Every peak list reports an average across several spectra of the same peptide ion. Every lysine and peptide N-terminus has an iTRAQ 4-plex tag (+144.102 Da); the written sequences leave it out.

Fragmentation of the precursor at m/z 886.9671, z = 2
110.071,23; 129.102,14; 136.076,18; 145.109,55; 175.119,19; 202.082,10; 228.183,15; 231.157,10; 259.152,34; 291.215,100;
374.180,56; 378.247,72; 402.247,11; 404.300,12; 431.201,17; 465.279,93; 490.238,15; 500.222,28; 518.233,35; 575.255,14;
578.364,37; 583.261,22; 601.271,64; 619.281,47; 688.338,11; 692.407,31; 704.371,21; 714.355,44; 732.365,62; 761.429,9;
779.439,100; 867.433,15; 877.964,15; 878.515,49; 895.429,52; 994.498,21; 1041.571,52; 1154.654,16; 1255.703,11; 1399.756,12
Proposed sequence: NDGSTLYVSNLSSK (prob. 99%)
Chemical formula: C70[13C]6H125N19[15N]2O27; Calculated mass: 1771.9196 Da; Residues the ladder does not order: none
Explained peaks: {"136.076": "Imm-Y", "145.109": "tag ion", "202.082": "int. SN", "231.157": "a_1", "259.152": "b_1", "291.215": "y_1", "374.180": "b_2", "378.247": "y_2", "431.201": "b_3", "465.279": "y_3", "490.238": "a_4", "500.222": "b_4-18", "518.233": "b_4", "578.364": "y_4", "601.271": "b_5-18", "619.281": "b_5", "692.407": "y_5", "704.371": "a_6", "714.355": "b_6-18", "732.365": "b_6", "761.429": "y_6-18", "779.439": "y_6", "867.433": "a_7", "877.964": "parent-18^2+", "878.515": "y_7", "895.429": "b_7", "994.498": "b_8", "1041.571": "y_8", "1154.654": "y_9", "1255.703": "y_10", "1399.756": "y_12"}

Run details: Source organism: Plasmodium falciparum. Ion dissociation was performed by HCD.